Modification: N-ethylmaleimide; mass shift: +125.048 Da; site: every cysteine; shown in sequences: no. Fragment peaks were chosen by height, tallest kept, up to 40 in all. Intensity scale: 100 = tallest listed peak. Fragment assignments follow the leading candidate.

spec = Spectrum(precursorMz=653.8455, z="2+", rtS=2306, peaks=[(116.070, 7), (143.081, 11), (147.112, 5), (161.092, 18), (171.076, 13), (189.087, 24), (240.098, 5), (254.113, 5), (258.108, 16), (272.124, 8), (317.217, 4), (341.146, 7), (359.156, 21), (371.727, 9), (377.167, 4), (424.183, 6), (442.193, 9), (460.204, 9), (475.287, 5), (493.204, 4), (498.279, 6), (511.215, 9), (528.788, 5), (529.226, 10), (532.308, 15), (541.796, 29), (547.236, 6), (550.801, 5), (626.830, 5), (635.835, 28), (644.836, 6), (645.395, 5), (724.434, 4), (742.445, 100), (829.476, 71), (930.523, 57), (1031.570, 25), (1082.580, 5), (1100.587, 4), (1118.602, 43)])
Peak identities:
mz,ion
147.112,y1+
317.217,y3+
475.287,y5+
532.308,y6+
645.395,y7+
742.445,y8+
371.727,y8++
829.476,y9+
930.523,y10+
1031.570,y11+
1118.602,y12+
189.087,b2+
377.167,b4+
724.434,y8-H2O+
1100.587,y12-H2O+
550.801,y12-H2O++
171.076,b2-H2O+
258.108,b3-H2O+
359.156,b4-H2O+
460.204,b5-H2O+
547.236,b6-H2O+
161.092,a2+
644.836,parent-H2O++
Matches:
1) STSTTSPLGGTGIK (very high)
Precursor mass error: -0.9 ppm
Matched intensity: 75%
Backbone bonds with an ion: 10 of 13
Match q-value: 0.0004
Neutral mass: 1305.676 Da

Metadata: The study covers Yarrowia lipolytica and Rhodotorula toruloides. Experimental condition: strain: IFO0880; material: cells; method: label-free data-dependent acquisition, Orbitrap Fusion Lumos. Digestion: trypsin. Fragmentation type: HCD.